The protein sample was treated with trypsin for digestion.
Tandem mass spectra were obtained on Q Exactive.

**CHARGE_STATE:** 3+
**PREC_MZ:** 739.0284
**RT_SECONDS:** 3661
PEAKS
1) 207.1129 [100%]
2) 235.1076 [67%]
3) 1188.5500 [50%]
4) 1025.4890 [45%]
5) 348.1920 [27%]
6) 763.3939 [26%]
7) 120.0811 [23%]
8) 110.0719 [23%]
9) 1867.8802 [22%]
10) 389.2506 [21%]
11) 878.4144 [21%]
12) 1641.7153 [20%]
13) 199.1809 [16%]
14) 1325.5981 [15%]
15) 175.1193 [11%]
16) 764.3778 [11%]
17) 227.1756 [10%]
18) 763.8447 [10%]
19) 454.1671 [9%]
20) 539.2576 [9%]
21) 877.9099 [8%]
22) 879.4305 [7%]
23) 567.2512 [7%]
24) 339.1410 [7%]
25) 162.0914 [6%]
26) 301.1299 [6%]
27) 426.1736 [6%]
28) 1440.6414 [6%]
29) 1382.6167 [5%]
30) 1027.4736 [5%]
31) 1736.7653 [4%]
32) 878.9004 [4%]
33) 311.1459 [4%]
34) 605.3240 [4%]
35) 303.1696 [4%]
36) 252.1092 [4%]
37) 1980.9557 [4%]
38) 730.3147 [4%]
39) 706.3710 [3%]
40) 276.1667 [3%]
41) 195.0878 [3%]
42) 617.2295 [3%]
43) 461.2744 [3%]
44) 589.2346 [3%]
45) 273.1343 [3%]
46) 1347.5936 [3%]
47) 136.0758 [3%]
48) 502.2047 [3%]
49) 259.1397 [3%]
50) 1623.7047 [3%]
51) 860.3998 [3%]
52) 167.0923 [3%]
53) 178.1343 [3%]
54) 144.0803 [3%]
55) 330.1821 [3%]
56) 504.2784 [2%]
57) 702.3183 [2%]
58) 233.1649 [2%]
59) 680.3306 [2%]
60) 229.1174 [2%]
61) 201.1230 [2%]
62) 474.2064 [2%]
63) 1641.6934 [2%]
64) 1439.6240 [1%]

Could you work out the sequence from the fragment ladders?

The 3+ precursor at m/z 739.0284 corresponds to a neutral mass of 2214.063 Da.

y series, read from the C-terminus, beginning at water plus a proton (19.018):
y1 175.1193: +156.1015 = R
y2 276.1667: +101.0474 = T
y3 389.2506: +113.0839 = L/I
y4 504.2784: +115.0278 = D
y5 605.3240: +101.0456 = T
y6 706.3710: +101.0470 = T
y7 763.3939: +57.0229 = G
y8 878.4144: +115.0205 = D
y9 1025.4890: +147.0746 = F
y10 1188.5500: +163.0610 = Y
y11 1325.5981: +137.0481 = H
y12 1382.6167: +57.0186 = G
y? 1641.7153: +259.0986 = possibly C(+57.02) + V, or M + Q
y? 1867.8802: +226.1649 = tentatively L/I + L/I
y? 1980.9557: +113.0755 = L/I
Intact peptide (MH+) less the final y ion: 234.11 = possibly A + Y, or F + S, or H + P

The b-ion series, read from the N-terminus, with a start of 1.007 (one proton):
b2 235.1076: +234.1003 = possibly A + Y, or F + S, or H + P
b3 348.1920: +113.0844 = L/I
b4 461.2744: +113.0824 = L/I

b 461.2744 plus y 1641.7153 differs from the neutral mass plus two protons by 113.09 = L/I

These steps get as far as [gap 234.1003]LLL[gap 259.0986]GHYFDGTTDLTR, leaving the gaps open. L is written for L/I.

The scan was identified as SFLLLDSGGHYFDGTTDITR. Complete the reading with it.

Gap 234.1003 -> SF (234.100)
Gap 259.0986 -> DSG (259.080)
The peptide's calculated mass is 2214.059 Da.

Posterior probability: 99%
Ions assigned:
immonium H	110.0719
immonium F	120.0811
immonium Y	136.0758
internal-GH-CO	167.0923
y(1)	175.1193
internal-GH	195.0878
internal-LL-CO	199.1809
internal-LD-CO	201.1230
a(2)	207.1129
internal-LL	227.1756
internal-LD	229.1174
b(2)	235.1076
internal-GGH	252.1092
y(2)-NH3	259.1397
internal-HY-CO	273.1343
y(2)	276.1667
internal-HY	301.1299
y(5)++	303.1696
b(3)-H2O	330.1821
internal-SGGH	339.1410
b(3)	348.1920
y(3)	389.2506
b(4)	461.2744
y(4)	504.2784
y(5)	605.3240
y(6)	706.3710
y(7)	763.3939
y(14)++	763.8447
y(8)-H2O	860.3998
y(16)++	877.9099
y(8)	878.4144
y(9)	1025.4890
y(10)	1188.5500
y(11)	1325.5981
y(12)	1382.6167
y(15)-H2O	1623.7047
y(15)	1641.7153
y(16)-H2O	1736.7653
y(17)	1867.8802
y(18)	1980.9557